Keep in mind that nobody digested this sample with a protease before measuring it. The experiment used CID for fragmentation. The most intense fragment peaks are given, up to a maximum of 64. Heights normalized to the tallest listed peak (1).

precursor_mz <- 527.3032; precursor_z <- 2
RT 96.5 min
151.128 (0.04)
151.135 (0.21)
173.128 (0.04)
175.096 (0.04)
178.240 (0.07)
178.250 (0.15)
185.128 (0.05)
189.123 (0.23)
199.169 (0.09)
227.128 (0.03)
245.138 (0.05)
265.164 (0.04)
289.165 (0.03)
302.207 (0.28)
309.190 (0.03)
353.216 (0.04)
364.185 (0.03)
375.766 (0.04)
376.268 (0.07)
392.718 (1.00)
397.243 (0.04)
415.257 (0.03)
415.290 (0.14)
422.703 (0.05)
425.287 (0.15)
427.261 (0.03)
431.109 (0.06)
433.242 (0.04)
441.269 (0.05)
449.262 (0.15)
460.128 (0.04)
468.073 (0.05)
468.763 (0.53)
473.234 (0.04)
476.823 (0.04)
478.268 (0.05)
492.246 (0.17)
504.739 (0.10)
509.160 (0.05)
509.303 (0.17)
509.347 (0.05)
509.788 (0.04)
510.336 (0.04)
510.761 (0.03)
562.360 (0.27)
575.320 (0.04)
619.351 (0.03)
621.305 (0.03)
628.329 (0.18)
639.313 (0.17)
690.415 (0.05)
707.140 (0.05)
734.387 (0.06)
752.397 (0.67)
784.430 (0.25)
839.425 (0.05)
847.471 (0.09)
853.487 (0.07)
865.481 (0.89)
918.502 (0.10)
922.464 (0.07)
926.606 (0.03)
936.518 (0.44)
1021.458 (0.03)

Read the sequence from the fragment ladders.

At charge 2+, a precursor m/z of 527.3032 gives a neutral mass of 1052.592 Da.

Reading from the C-terminal end, the y series starts at water plus a proton (19.018):
y2 189.123: +170.105 = a gap that could be A + V, or G + L/I
y3 302.207: +113.084 = L/I
y4 415.290: +113.083 = L/I
y5 562.360: +147.070 = F
y6 690.415: +128.055 = Q
y7 853.487: +163.072 = Y
Whole peptide (MH+) minus the last y ion: 200.11 = a gap that could be L/I + S, or T + V

b ions in order from the N-terminus, measured from a proton (1.007):
b ion 364.185: +363.178 = an unread stretch
b ion 492.246: +128.061 = Q
b ion 639.313: +147.067 = F
b ion 752.397: +113.084 = L/I
b ion 865.481: +113.084 = L/I
b ion 936.518: +71.037 = A
Last b ion to MH+ minus water: 99.07 = V

These steps get as far as (200.11 Da)YQFLLAV, leaving the gaps open. Read L as L or I.

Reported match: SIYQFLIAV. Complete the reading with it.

SI accounts for the 200.11 gap (calc. 200.116).
Total: 1052.591 Da calculated, 1052.592 Da from the precursor.

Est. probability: 0.99
Annotation: b7 865.481, b6 752.397, b8 936.518, y3 302.207, y5 562.360, y2 189.123, b5 639.313, b4 492.246, y4 415.290, b8-H2O 918.502, b7-H2O 847.471, y7 853.487, b6-H2O 734.387, int. IA 185.128, y6 690.415, a2 173.128, b5-H2O 621.305, b3 364.185